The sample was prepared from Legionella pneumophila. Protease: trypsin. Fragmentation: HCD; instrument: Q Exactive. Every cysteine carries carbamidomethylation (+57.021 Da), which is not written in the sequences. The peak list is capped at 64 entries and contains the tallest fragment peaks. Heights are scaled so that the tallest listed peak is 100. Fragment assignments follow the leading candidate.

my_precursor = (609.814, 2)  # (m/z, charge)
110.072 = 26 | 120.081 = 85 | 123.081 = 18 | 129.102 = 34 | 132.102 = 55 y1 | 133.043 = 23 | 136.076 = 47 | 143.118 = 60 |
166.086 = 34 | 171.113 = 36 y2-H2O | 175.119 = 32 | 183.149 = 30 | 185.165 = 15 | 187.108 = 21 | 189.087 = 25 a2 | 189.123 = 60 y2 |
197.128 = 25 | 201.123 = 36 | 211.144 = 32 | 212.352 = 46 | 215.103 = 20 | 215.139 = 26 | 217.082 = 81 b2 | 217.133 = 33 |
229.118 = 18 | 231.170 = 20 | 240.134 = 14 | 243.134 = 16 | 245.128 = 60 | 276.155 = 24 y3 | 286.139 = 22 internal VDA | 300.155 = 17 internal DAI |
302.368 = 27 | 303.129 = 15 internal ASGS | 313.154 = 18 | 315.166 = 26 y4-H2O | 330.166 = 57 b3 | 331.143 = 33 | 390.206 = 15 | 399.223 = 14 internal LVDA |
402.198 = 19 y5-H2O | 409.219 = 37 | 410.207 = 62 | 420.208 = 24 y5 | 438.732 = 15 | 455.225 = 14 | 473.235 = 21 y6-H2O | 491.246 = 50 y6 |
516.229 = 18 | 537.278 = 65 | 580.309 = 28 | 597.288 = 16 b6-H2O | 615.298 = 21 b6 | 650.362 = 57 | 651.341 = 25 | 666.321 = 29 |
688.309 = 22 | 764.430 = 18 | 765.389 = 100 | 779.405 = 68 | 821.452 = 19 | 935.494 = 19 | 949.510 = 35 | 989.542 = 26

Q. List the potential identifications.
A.
#1 SELVDAIASGSGL: confident, 99%

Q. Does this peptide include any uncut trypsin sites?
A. The peptide contains none.

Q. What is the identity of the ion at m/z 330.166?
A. At m/z 330.166 the ion is b3, which denotes the first 3 residues (SEL), charge 1+.